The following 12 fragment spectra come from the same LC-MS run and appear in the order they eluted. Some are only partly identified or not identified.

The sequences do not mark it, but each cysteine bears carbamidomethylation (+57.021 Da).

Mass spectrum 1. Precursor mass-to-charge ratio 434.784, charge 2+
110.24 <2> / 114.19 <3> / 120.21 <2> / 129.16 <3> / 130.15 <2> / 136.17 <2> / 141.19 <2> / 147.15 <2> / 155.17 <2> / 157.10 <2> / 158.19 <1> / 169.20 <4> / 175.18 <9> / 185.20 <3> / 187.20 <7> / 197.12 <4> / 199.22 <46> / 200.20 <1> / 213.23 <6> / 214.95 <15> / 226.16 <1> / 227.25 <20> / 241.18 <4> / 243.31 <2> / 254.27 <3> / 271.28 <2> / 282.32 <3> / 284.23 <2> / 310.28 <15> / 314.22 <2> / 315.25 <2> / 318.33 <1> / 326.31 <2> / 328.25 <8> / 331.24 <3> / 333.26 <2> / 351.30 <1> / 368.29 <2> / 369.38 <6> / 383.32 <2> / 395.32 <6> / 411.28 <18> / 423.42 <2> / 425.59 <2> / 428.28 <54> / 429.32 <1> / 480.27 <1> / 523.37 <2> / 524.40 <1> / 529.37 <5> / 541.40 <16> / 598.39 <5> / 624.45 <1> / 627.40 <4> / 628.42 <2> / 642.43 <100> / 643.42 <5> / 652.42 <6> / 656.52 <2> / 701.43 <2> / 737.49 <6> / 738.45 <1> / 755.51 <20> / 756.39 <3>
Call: ILTLPGVR
Match confidence: 0.50
Close rivals: ILTIPGVR - 0.50
Peak identities (best match): 175.18 [y1] | 331.24 [y3] | 428.28 [y4] | 214.95 [y4++] | 541.40 [y5] | 271.28 [y5++] | 642.43 [y6] | 755.51 [y7] | 227.25 [b2] | 328.25 [b3] | 411.28 [y4-NH3] | 737.49 [y7-H2O] | 310.28 [b3-H2O] | 199.22 [a2] | 429.32 [y4 M+1] | 643.42 [y6 M+1] | 756.39 [y7 M+1]

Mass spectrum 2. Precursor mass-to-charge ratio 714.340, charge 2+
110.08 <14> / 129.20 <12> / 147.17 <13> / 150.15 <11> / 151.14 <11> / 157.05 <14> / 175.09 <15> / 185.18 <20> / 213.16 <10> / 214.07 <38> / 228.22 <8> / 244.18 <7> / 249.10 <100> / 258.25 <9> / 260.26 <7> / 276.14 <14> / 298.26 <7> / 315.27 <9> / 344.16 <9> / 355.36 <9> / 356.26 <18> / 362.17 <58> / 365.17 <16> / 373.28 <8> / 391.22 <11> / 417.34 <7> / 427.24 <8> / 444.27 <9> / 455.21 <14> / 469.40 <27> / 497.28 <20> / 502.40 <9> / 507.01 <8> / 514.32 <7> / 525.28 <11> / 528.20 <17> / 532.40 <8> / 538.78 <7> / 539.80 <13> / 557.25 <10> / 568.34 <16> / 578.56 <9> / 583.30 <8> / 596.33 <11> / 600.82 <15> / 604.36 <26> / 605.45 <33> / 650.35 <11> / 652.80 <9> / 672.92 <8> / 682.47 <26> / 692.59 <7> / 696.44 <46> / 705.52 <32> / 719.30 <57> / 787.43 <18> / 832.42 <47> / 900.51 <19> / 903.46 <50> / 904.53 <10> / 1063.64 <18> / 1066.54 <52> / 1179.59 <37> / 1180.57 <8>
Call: unassigned

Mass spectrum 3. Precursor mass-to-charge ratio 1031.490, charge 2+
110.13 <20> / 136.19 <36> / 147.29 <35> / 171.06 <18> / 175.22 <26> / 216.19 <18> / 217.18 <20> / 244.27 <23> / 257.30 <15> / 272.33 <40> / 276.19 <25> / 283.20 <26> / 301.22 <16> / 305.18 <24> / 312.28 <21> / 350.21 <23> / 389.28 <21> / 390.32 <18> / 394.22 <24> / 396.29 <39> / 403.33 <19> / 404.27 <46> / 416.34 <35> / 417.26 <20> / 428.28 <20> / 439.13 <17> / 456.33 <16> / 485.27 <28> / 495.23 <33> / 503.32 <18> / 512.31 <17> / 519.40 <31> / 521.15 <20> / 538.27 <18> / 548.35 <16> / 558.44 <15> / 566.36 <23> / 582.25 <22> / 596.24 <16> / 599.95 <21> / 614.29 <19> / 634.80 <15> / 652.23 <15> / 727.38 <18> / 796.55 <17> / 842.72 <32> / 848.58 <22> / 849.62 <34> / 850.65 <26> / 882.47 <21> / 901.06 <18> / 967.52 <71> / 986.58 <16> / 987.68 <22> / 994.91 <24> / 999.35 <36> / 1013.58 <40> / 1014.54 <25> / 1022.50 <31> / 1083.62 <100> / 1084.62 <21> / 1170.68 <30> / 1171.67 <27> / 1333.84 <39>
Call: TDYDAYYSPGSPLIDTRK
Match confidence: 0.99
Close rivals: none close
Calculated mass: 2060.9691 Da
Peak identities: 147.29 [y1] | 404.27 [y3] | 519.40 [y4] | 842.72 [y7] | 986.58 [y9] | 1083.62 [y10] | 1170.68 [y11] | 1333.84 [y12] | 217.18 [b2] | 495.23 [b4] | 566.36 [b5] | 548.35 [b5-H2O] | 538.27 [a5] | 1022.50 [parent-H2O++] | 136.19 [imm Y] | 1084.62 [y10 M+1] | 1171.67 [y11 M+1]

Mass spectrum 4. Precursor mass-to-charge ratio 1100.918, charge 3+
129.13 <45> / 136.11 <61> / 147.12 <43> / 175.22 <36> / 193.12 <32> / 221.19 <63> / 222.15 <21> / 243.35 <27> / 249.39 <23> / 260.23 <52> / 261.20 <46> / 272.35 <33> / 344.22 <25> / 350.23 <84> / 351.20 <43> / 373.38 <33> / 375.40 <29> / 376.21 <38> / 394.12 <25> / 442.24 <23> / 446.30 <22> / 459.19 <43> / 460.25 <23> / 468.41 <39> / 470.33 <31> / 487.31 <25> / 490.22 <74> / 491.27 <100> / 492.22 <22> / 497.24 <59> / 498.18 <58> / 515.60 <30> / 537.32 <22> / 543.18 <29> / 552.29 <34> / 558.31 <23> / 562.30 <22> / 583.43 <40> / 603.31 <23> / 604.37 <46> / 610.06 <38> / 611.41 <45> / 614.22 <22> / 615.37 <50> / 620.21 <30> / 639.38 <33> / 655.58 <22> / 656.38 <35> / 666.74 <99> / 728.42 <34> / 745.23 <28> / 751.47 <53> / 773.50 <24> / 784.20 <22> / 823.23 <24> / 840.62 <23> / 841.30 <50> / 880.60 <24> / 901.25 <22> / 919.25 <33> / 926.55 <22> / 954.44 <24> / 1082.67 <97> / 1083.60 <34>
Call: TVAGLLVPGPLM(+15.99)GGPARMMSPNADWAPVLPIR
Match confidence: 0.20
Close rivals: TVAGLLVPGPLMGGPARMM(+15.99)SPNADWAPVLPIR - 0.15; TVAGLLVPGPLMGGPARM(+15.99)MSPNADWAPVLPIR - 0.15
Peak identities (best match): 175.22 [y1] | 784.20 [y14++] | 272.35 [b3] | 442.24 [b5] | 751.47 [b8] | 1082.67 [b22++] | 537.32 [b6-H2O]

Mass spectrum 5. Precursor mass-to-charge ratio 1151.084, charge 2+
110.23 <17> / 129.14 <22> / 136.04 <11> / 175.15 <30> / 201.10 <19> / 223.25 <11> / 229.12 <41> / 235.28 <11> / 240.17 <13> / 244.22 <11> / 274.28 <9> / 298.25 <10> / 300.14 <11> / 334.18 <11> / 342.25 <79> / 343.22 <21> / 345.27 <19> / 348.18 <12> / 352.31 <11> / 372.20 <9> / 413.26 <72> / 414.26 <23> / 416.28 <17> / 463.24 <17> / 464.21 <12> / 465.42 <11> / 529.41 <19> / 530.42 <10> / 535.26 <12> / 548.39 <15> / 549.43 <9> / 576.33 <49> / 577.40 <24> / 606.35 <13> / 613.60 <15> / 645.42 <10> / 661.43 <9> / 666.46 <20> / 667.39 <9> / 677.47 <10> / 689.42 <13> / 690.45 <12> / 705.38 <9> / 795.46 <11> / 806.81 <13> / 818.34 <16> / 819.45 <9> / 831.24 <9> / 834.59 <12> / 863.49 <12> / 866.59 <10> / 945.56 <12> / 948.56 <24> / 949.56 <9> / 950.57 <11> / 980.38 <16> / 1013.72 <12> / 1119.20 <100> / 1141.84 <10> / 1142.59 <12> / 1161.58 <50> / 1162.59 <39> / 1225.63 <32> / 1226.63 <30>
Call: unassigned

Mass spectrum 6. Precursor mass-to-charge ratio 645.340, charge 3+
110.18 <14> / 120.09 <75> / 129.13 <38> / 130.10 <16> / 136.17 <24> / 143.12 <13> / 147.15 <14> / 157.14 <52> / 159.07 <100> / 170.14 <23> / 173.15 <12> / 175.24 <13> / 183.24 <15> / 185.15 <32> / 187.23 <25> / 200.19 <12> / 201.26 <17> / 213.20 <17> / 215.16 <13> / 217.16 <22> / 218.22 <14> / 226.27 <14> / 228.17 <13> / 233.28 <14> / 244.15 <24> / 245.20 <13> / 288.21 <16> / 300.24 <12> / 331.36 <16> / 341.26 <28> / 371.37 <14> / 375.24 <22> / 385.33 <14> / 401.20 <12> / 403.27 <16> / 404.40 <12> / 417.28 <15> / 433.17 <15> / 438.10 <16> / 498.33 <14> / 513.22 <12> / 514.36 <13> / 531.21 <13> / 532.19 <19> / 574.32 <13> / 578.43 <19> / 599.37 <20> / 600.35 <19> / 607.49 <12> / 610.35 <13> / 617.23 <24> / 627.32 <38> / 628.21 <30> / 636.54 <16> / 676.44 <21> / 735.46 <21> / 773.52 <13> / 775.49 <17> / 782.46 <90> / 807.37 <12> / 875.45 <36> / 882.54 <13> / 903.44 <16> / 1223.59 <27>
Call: AIWPDKPEDFGALYLAK
Match confidence: 0.99
Close rivals: none close
Calculated mass: 1932.9985 Da
Peak identities: 147.15 [y1] | 331.36 [y3] | 607.49 [y5] | 735.46 [y7] | 882.54 [y8] | 1223.59 [y11] | 676.44 [y12++] | 782.46 [y14++] | 875.45 [y15++] | 185.15 [b2] | 371.37 [b3] | 129.13 [y1-H2O] | 200.19 [y2-H2O] | 157.14 [a2] | 120.09 [imm F] | 136.17 [imm Y] | 159.07 [imm W]

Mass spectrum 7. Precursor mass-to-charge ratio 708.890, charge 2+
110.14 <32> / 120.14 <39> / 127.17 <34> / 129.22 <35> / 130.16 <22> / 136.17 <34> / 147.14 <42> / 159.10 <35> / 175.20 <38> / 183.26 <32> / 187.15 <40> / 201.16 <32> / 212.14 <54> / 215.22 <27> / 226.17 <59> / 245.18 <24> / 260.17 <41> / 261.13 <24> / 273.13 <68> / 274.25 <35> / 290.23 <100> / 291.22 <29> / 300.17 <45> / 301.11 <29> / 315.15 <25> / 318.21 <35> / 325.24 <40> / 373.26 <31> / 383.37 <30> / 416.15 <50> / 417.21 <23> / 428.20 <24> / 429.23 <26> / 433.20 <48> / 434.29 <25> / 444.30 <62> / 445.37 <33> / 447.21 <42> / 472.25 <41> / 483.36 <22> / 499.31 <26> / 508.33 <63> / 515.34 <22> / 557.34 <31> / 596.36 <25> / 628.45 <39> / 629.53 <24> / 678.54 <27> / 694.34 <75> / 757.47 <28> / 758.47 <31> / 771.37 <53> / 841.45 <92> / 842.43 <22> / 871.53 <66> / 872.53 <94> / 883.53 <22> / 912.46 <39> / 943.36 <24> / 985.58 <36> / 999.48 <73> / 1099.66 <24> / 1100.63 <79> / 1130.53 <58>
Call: no reliable match

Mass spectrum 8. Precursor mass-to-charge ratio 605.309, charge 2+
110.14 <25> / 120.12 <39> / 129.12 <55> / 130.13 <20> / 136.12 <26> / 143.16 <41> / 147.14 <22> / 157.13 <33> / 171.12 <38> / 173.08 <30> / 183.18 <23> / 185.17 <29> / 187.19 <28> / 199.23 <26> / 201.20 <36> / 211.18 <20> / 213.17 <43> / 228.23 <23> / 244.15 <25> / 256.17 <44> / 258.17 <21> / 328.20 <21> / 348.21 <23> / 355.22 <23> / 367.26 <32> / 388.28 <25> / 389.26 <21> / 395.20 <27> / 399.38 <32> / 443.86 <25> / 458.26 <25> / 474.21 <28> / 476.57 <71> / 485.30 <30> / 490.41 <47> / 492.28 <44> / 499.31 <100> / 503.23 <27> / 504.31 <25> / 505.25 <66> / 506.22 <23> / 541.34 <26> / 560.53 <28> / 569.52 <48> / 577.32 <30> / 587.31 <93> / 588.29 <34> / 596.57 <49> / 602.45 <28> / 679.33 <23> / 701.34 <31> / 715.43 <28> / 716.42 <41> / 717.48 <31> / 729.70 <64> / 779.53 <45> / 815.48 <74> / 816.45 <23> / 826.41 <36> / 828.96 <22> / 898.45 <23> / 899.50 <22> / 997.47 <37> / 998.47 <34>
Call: no reliable match

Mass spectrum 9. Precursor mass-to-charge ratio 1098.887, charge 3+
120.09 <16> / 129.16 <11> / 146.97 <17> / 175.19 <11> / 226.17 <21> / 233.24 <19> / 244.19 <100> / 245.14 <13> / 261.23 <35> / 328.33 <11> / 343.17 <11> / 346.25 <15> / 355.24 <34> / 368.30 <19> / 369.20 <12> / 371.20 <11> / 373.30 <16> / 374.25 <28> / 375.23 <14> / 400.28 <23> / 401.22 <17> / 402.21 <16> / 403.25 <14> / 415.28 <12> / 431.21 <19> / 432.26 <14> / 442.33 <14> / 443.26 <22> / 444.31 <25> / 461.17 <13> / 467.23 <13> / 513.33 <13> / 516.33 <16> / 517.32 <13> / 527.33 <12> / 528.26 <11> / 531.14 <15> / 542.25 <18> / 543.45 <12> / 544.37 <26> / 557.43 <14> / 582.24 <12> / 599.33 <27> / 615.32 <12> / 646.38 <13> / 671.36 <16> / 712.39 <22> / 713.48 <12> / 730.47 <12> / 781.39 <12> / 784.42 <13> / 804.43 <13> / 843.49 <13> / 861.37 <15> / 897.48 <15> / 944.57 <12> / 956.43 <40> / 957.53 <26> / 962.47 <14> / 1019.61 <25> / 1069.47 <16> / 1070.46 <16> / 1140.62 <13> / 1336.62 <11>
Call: none found

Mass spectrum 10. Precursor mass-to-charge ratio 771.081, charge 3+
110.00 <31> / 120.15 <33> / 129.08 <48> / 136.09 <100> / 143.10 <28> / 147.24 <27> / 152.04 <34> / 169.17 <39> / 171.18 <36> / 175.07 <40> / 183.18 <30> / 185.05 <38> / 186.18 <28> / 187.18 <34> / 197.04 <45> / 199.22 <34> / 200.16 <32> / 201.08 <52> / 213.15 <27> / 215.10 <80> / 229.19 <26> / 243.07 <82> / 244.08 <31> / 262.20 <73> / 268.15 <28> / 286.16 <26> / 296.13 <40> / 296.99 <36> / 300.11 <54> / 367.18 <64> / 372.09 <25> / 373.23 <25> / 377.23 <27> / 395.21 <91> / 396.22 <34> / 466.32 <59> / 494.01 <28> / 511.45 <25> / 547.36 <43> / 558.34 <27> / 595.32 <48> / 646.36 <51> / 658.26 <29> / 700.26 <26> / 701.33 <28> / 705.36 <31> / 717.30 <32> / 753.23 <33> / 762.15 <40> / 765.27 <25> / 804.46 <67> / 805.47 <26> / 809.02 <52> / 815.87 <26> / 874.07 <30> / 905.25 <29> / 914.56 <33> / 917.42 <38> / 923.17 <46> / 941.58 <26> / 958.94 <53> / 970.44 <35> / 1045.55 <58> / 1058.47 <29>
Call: unknown

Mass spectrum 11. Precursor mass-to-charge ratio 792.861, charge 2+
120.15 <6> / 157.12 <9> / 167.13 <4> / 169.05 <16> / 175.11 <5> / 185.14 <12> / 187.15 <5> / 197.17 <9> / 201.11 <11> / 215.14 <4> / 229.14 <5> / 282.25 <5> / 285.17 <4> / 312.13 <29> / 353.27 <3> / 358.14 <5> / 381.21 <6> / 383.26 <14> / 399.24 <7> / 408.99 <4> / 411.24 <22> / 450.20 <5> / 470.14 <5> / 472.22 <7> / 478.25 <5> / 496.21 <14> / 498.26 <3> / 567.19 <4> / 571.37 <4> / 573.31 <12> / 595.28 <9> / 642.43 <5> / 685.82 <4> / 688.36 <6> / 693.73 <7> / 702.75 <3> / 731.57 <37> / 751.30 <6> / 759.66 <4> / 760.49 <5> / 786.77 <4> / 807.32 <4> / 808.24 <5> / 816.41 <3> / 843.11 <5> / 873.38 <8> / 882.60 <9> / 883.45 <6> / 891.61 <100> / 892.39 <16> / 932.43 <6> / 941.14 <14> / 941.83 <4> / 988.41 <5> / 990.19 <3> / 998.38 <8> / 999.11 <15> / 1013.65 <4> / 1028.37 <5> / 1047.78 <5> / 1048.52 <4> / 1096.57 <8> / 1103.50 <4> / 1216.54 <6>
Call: no reliable match

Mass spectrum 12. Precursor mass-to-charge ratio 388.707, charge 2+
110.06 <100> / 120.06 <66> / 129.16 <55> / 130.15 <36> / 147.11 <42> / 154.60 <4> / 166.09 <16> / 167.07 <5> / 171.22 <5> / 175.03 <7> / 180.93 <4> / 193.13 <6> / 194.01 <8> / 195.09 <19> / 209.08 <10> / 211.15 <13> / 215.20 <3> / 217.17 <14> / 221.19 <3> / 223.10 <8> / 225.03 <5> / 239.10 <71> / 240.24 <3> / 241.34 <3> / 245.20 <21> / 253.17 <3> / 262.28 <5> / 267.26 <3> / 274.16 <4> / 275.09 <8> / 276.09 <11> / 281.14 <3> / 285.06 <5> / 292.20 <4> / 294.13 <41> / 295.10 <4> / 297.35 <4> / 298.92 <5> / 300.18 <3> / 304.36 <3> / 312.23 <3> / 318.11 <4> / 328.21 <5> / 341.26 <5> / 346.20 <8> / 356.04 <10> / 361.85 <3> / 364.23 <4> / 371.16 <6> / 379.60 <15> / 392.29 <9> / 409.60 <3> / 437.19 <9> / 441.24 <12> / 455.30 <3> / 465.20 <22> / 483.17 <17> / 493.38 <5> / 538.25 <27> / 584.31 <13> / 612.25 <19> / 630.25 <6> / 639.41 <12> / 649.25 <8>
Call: none found

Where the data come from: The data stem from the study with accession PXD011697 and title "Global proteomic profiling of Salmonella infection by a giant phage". Experimental condition: organism: Salmonella enterica serovar Typhimurium; material: cells; medium: M9CA medium with glucose. Digestion of the proteins employed trypsin. These spectra were measured on Orbitrap Fusion Lumos. Fragment tolerance: 0.5 m/z.